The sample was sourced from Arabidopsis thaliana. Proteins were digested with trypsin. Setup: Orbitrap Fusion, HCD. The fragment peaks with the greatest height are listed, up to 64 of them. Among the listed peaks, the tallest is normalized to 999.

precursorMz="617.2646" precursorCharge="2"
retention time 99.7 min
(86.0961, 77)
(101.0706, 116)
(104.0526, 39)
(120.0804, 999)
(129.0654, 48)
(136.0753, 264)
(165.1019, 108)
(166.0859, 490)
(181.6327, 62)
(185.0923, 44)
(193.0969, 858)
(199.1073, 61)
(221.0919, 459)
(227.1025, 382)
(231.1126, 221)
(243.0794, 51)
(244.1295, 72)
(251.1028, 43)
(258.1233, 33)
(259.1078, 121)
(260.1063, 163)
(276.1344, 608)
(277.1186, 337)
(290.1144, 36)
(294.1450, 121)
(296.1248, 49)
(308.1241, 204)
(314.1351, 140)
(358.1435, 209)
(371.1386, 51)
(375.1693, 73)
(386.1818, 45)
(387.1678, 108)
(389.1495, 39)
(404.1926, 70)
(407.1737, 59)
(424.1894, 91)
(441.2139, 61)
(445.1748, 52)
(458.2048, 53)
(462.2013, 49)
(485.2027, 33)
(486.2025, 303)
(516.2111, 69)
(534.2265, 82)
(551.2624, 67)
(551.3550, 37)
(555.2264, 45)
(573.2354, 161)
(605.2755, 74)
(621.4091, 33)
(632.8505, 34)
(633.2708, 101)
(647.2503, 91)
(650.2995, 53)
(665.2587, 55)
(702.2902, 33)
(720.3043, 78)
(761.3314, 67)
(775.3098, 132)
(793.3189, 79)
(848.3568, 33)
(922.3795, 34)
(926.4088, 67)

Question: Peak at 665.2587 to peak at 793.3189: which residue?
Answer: The separation is 128.0602, consistent with glutamine (Q) at residue mass 128.0586.

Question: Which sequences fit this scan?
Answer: GYSPEMQFQF
Estimated probability: 0.99

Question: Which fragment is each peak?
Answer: 166.0859 [y1], 294.1450 [y2], 441.2139 [y3], 926.4088 [y7], 221.0919 [b2], 308.1241 [b3], 665.2587 [b6], 793.3189 [b7], 276.1344 [y2-H2O], 277.1186 [y2-NH3], 424.1894 [y3-NH3], 551.2624 [y4-H2O], 290.1144 [b3-H2O], 387.1678 [b4-H2O], 516.2111 [b5-H2O], 647.2503 [b6-H2O], 775.3098 [b7-H2O], 922.3795 [b8-H2O], 193.0969 [a2], 185.0923 [internal SP], 199.1073 [internal PE-CO], 227.1025 [internal PE], 251.1028 [internal YS], 260.1063 [internal MQ], 296.1248 [internal SPE-H2O], 314.1351 [internal SPE], 358.1435 [internal PEM], 371.1386 [internal EMQ-H2O], 389.1495 [internal EMQ], 404.1926 [internal QFQ], 407.1737 [internal MQF], 445.1748 [internal SPEM], 486.2025 [internal PEMQ], 633.2708 [internal PEMQF], 761.3314 [internal PEMQFQ], 101.0706 [immonium Q], 104.0526 [immonium M], 120.0804 [immonium F], 136.0753 [immonium Y]

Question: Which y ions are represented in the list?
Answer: y1, y2, y3 and y7.

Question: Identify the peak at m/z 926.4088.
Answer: The signal at m/z 926.4088 is annotated y7: the last 7 residues (PEMQFQF), charge 1+.